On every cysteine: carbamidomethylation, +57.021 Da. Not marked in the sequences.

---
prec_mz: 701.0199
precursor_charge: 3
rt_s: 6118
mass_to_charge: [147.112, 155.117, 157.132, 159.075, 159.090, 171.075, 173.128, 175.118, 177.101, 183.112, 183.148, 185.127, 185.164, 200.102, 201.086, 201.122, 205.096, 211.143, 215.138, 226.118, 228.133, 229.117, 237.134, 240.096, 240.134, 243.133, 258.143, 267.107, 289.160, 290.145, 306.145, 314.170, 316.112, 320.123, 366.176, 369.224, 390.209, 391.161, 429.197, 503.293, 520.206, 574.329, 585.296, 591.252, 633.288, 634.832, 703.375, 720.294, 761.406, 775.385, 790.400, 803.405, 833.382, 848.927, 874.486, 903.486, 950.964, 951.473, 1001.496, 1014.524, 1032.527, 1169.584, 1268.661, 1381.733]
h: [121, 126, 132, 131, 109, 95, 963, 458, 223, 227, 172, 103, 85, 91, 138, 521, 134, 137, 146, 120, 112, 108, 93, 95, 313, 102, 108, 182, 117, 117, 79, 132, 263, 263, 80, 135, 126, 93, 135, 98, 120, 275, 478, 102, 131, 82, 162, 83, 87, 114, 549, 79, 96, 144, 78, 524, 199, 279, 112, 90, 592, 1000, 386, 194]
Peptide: VTGFDAELVHEISEALTNR
Posterior probability: 99%
Alternatives: none in contention
Mods: none
Monoisotopic mass: 2100.0487 Da
Precursor error: -5.2 ppm
Explained intensity: 81%
Fragment assignments: internal-AL-CO (157.13); internal-TG (159.08); a2+ (173.13); y1+ (175.12); internal-GF-CO (177.10); b2-H2O+ (183.11); internal-AL (185.13); internal-AE (201.09); b2+ (201.12); internal-GF (205.10); internal-LT (215.14); internal-VH (237.13); b3-H2O+ (240.13); internal-EL (243.13); b3+ (258.14); internal-HE (267.11); y2+ (289.16); internal-TGF (306.15); internal-AEL (314.17); internal-DAE (316.11); internal-GFD (320.12); internal-VHE (366.18); y3+ (390.21); internal-GFDA (391.16); internal-DAEL (429.20); y4+ (503.29); y5+ (574.33); y10++ (585.30); y11++ (634.83); y6+ (703.38); y7+ (790.40); y15++ (848.93); y8+ (903.49); y17++ (950.96); y17++ iso1 (951.47); y18++ (1001.50); y9-H2O+ (1014.52); y9+ (1032.53); y10+ (1169.58); y11+ (1268.66); y12+ (1381.73)

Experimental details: Source organism: Nitrospira moscoviensis. Recorded for this sample: run type: fraction series; strain: M-1; genome: NZ_CP011801.1; material: cells; medium: NOB mineral salts medium with nitrite; setting: membrane bioreactor, steady state; extract: soluble protein fraction, high pH reversed-phase fractionated; fraction: high pH fraction 6. Digestion was done with trypsin. Instrument | Q Exactive.